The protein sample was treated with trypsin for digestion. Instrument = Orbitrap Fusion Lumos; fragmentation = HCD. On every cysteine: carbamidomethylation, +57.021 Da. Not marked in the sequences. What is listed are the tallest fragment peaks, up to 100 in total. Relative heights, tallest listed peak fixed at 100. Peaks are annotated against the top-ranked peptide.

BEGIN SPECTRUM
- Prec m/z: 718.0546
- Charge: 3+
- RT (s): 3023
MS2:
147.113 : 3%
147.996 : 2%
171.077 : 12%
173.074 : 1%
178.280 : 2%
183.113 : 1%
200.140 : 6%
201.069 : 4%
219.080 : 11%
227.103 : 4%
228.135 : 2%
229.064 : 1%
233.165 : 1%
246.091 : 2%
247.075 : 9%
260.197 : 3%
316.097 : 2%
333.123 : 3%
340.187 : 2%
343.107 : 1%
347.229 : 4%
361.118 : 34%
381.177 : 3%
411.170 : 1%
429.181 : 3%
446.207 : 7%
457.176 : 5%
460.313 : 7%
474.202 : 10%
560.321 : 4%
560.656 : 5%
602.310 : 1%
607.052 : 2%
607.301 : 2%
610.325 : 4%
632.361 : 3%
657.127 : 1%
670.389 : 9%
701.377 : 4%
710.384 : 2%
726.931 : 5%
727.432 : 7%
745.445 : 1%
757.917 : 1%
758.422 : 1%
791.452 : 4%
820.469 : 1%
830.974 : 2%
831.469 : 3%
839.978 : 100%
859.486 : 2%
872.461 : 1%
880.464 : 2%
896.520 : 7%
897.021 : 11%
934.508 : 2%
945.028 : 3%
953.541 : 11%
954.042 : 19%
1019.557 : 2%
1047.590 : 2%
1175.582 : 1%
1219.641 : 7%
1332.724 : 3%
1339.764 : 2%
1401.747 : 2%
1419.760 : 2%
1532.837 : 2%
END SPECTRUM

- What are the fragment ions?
  839.978 y15²⁺; 361.118 b3; 954.042 y17²⁺; 897.021 y16²⁺ 13C; 219.080 internal MN[Deamidated]-CO; 474.202 b4; 247.075 internal MN[Deamidated]; 670.389 y12²⁺; 460.313 y4; 896.520 y16²⁺; 446.207 a4; 727.432 y7-H2O; 200.140 internal NI-CO; 726.931 y13²⁺; 457.176 b4-NH3; 347.229 y3; 791.452 y14²⁺; 227.103 internal PE; 147.113 y1; 333.123 a3; 260.197 y2; 831.469 y15-NH3²⁺; 632.361 y6; 945.028 y17-H2O²⁺; 228.135 internal NI; 1019.557 y18²⁺; 859.486 y8; 340.187 internal LPE; 830.974 y15-H2O²⁺; 1339.764 y12; 246.091 b2; 343.107 b3-H2O; 229.064 b2-NH3; 745.445 y7

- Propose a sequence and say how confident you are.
  NMN[Deamidated]LPEIPRNINIGDISIK
P(correct): 0.85
Lower-ranked matches: N[Deamidated]MNLPEIPRNINIGDISIK 0.10
Positional isomers that this scan does not fully resolve.